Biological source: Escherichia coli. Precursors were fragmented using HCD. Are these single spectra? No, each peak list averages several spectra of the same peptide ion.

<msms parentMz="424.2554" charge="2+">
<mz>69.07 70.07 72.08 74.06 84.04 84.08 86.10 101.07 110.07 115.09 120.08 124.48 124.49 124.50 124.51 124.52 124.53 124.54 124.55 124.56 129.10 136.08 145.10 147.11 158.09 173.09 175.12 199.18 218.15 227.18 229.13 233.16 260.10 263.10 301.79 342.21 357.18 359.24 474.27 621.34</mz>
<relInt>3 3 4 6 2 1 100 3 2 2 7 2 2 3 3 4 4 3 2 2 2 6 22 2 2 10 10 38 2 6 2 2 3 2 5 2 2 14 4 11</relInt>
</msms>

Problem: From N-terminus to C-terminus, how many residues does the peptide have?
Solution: A total of 7 residues.

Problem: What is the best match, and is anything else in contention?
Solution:
  IIFDLAR (99%)

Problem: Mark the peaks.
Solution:
175.12	y(1)
359.24	y(3)
474.27	y(4)
621.34	y(5)
227.18	b(2)
158.09	y(1)-NH3
229.13	y(2)-NH3
342.21	y(3)-NH3
199.18	a(2)
263.10	internal FD
86.10	immonium L/I
120.08	immonium F

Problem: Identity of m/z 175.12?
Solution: Identity of m/z 175.12: y(1) - the last residue (R), charge 1+.